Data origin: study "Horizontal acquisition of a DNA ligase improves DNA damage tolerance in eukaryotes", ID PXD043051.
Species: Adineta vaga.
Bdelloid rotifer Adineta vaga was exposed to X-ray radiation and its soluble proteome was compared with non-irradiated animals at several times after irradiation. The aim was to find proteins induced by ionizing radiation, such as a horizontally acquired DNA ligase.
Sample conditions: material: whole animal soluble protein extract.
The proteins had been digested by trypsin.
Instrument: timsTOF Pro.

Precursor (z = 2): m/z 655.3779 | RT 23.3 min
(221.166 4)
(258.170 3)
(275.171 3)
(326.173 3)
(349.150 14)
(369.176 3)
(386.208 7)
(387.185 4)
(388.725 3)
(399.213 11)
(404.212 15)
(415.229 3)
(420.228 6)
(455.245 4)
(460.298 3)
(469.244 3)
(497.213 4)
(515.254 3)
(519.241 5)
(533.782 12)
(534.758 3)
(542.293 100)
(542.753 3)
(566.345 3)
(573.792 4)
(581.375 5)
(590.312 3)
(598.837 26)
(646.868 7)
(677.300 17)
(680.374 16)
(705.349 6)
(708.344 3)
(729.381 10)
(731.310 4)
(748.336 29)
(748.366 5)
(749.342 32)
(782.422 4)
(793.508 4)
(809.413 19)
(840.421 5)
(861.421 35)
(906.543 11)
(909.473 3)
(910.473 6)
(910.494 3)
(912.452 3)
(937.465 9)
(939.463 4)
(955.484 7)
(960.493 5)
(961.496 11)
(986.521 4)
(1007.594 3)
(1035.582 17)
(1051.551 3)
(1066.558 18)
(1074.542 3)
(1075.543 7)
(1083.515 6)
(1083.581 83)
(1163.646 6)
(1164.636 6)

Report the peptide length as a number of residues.
11 residues.

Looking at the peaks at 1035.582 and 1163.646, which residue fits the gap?
The spacing of 128.064 matches glutamine (Q), whose residue mass is 128.059.

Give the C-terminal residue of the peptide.
Lysine (K)

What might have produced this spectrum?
{"ILPTRPIDEQK": "confident"}

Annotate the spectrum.
y2 (275.171), y3 (404.212), y4 (519.241), y6 (729.381), y8 (986.521), y9 (1083.581), y9++ (542.293), y10++ (598.837), b5 (581.375), b8 (906.543), b9 (1035.582), b10 (1163.646), y3-H2O (386.208), y3-NH3 (387.185), y9-NH3 (1066.558), y9-NH3++ (533.782), y10-NH3++ (590.312), a9 (1007.594), precursor-NH3++ (646.868), internal PID (326.173), internal PTRPID (680.374)

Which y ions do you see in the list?
y2, y3, y4, y6, y8, y9 and y10.

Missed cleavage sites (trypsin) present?
None present.

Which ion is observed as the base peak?
Peak at m/z 542.293, assigned y9++: the last 9 residues (PTRPIDEQK), charge 2+.

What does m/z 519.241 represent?
It is y4 at m/z 519.241: the last 4 residues (DEQK), charge 1+.